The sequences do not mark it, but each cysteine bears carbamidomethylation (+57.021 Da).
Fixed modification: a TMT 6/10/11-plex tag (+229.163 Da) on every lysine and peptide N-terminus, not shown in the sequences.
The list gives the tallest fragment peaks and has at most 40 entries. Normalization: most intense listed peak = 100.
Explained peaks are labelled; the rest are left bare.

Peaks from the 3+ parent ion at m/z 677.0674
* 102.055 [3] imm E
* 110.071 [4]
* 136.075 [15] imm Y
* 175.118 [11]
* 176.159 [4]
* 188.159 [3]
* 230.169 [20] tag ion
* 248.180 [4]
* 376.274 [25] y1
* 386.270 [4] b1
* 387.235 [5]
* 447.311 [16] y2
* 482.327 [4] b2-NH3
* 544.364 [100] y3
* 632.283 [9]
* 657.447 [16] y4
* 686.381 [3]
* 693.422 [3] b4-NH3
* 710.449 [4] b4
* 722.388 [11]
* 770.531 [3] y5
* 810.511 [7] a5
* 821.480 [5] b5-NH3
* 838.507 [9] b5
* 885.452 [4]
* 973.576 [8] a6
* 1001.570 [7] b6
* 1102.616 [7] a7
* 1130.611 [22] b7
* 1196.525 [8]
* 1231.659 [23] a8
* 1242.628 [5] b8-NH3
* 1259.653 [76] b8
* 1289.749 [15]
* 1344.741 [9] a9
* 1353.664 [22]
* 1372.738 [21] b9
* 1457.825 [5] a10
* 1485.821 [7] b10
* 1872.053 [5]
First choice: RLPNQYEEILPAK (prob. 99%)
Molecular formula: C87[13C]8H155N21[15N]2O25 | Theoretical neutral mass: 2028.1774 Da | Matched intensity: 80% | Source protein: SMB domain-containing protein (NEMVEDRAFT_v1g226328, A7RLY4) | Organism: Nematostella vectensis | Measured neutral mass: 2028.180 Da

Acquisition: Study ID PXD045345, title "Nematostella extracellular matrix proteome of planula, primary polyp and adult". The sample was obtained from Nematostella vectensis. The protease used was trypsin. Instrument used: Q Exactive.